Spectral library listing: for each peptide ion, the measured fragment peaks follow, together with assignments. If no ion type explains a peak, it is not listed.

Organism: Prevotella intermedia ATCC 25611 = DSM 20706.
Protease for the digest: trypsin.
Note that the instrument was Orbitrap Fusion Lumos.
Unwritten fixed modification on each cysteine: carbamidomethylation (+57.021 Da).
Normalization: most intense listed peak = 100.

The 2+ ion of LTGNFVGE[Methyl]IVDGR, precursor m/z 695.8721
-----
120.08 [21%] immonium F
172.07 [4%] int(GN)
175.12 [11%] y1
187.14 [16%] a2
197.13 [6%] b2-H2O
201.09 [3%] int(GE[Methyl])
215.14 [16%] b2
232.14 [39%] y2
244.17 [3%] a3
254.15 [7%] b3-H2O
262.12 [3%] int(NF)
273.12 [13%] int(TGN)
300.16 [2%] int(VGE[Methyl])
314.17 [4%] int(GE[Methyl]I)
319.14 [10%] int(GNF)
347.17 [6%] y3
369.18 [5%] b4-NH3
386.20 [7%] b4
420.19 [7%] int(TGNF)
446.24 [8%] y4
505.28 [5%] a5
516.25 [3%] b5-NH3
533.27 [6%] b5
559.32 [10%] y5
702.38 [9%] y6
759.40 [100%] y7
858.47 [51%] y8
1005.54 [22%] y9
1119.58 [7%] y10
1176.60 [31%] y11
1277.65 [4%] y12
-----
Chance of being right: 0.90

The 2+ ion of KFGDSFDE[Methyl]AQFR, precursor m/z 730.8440
-----
120.08 [34%] immonium F
175.12 [59%] y1
448.22 [12%] b4
521.28 [15%] y4
664.34 [56%] y5
722.33 [15%] prec-NH3++
779.37 [26%] y6
926.44 [15%] y7
1013.47 [61%] y8
1128.50 [15%] y9
1185.52 [100%] y10
1332.59 [88%] y11
-----
Chance of being right: 0.90

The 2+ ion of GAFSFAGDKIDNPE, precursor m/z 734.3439
-----
101.07 [6%] a2
102.05 [5%] immonium E
120.08 [71%] immonium F
129.07 [6%] b2
207.11 [9%] int(FS-CO)
212.10 [4%] int(NP)
217.10 [5%] int(FS-H2O)
227.10 [6%] y2-H2O
235.11 [14%] int(FS)
244.13 [5%] int(DK)
245.11 [100%] y2
276.13 [11%] b3
306.14 [4%] int(AFS)
345.16 [20%] b4-H2O
363.17 [7%] b4
372.19 [6%] int(AGDK)
414.23 [4%] int(GDKI)
697.32 [5%] y13-NH3++
887.41 [12%] y8
958.45 [13%] y9
994.50 [6%] b10
1105.52 [6%] y10
1109.53 [9%] b11
1192.55 [6%] y11
1223.57 [15%] b12
-----
Chance of being right: 0.99